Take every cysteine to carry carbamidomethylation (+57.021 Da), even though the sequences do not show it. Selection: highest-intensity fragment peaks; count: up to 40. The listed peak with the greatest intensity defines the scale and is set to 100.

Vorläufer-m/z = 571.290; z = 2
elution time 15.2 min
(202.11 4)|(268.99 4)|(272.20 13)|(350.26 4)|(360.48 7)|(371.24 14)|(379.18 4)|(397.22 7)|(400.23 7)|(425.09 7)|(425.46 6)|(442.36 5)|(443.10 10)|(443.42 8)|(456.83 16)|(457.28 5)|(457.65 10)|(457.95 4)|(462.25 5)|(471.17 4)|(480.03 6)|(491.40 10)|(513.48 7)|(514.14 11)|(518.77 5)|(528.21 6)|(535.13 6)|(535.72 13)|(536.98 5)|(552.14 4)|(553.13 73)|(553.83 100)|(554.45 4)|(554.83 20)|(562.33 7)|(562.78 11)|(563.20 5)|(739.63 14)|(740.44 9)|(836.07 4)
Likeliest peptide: SNSNPNKQPR
Confidence in the match: confident, 99%
Modifications: none
Elemental formula: C45H76N18O17
Intensity explained: 13%
Bond coverage: 4 of 9
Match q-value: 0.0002
Order taken from the database: S1-N2, S3-N4, P5-N6, Q8-R10
Annotated peaks: y6 739.63 | y2 or b3-NH3 272.20 | y6 iso1 740.44 | precursor-H2O++ 562.33 | y3 400.23 | y4 528.21 | b2 202.11

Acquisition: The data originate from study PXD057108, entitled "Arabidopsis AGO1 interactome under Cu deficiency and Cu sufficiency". Species of origin: Arabidopsis thaliana. Sample conditions: strain: Col-0; material: seedlings; time: 12 days growth; extract: Strep-Tactin affinity purification of TST-AGO1 complexes. Proteolysis was carried out with trypsin. The fragmentation method was CID, and the measurements were made on Orbitrap Fusion. Low-resolution MS/MS; allow 0.5 m/z on fragment masses.